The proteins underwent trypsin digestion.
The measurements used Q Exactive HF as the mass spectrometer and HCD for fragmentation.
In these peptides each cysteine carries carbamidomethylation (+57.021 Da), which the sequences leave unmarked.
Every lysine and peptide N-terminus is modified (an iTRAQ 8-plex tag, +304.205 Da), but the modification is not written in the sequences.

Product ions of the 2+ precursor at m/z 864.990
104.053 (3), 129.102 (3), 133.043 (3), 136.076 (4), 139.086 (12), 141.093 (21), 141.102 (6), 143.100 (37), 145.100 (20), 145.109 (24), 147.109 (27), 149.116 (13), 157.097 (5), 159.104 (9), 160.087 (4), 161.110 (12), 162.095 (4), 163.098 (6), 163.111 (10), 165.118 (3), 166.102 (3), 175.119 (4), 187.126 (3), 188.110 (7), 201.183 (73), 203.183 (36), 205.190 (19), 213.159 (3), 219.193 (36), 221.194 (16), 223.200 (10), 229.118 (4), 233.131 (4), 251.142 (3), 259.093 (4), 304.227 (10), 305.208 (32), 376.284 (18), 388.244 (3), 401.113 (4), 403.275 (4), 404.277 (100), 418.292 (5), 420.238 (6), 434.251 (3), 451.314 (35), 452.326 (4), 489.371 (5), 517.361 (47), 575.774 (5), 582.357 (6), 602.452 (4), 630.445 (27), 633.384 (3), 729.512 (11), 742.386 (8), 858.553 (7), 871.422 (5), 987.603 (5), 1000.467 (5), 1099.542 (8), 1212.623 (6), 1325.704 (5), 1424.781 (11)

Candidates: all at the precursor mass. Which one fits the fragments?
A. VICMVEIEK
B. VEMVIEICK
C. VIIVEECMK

C
Tally of matched b and y ions: 5 for A, 3 for B and 14 for C.

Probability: 0.99
What each peak is: 104.05 is immonium M | 133.04 is immonium C(cam) | 305.21 is intact tag | 376.28 is a1 | 404.28 is b1 | 451.31 is y1 | 489.37 is a2 | 517.36 is b2 | 582.36 is y2 | 602.45 is a3 | 630.45 is b3 | 729.51 is b4 | 742.39 is y3 | 858.55 is b5 | 871.42 is y4 | 987.60 is b6 | 1000.47 is y5 | 1099.54 is y6 | 1212.62 is y7 | 1325.70 is y8